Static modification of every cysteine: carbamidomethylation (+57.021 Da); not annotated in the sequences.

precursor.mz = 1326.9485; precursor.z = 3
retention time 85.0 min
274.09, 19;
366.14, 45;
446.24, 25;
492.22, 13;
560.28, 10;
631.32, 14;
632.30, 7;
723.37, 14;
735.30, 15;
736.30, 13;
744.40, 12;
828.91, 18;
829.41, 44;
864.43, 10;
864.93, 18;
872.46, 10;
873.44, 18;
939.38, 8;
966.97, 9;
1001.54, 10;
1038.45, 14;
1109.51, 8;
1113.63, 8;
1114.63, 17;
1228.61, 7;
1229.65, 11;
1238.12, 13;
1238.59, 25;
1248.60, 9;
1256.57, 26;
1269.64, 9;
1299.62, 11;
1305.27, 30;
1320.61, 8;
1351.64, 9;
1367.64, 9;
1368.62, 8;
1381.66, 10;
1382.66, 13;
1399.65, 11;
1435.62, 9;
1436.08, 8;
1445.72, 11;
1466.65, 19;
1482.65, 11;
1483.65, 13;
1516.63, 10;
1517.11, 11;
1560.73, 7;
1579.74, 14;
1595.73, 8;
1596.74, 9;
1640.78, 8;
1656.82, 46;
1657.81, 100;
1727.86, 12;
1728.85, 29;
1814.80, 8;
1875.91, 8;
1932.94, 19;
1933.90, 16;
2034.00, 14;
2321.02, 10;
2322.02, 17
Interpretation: YRGDQDATM[Oxidation]SILDISMMTGFAPDTDDLKQ[Deamidated]LANGVDR picked at isotope +1
Estimated confidence: good, 85%
Formula: C166H265N45O62S3; Calculated monoisotopic mass: 3976.8129 Da; Protein's organism: Homo sapiens; Neutral mass: 3977.824 Da (M+1 peak)
Peak assignments:
y15 1657.81
y15^2 829.41
y16 1728.85
y4 446.24
y18 1932.94
y8 873.44
y16^2 864.93
y10 1114.63
b21+i 2322.02
b6 735.30
y6 631.32
y13^2 723.37
y19 2034.00
b4 492.22
b13+i 1483.65
y7 744.40
y11 1229.65
b13 1482.65
y13 1445.72
y5 560.28
y9 1001.54
b21 2321.02
b12 1367.64
y18^2 966.97
y23^2 1248.60
b14+i 1596.74
b14 1595.73
precursor-18^3 1320.61
y17 1875.91
y15-17 1640.78
y14 1560.73

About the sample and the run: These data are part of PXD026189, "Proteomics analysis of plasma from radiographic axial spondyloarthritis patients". The sample analysed here came from Homo sapiens. Recorded for this sample: material: depleted plasma; treatment: adalimumab; clinical group: axial spondyloarthritis, non-responder. Digestion protease: trypsin. Which instrument? Q Exactive HF.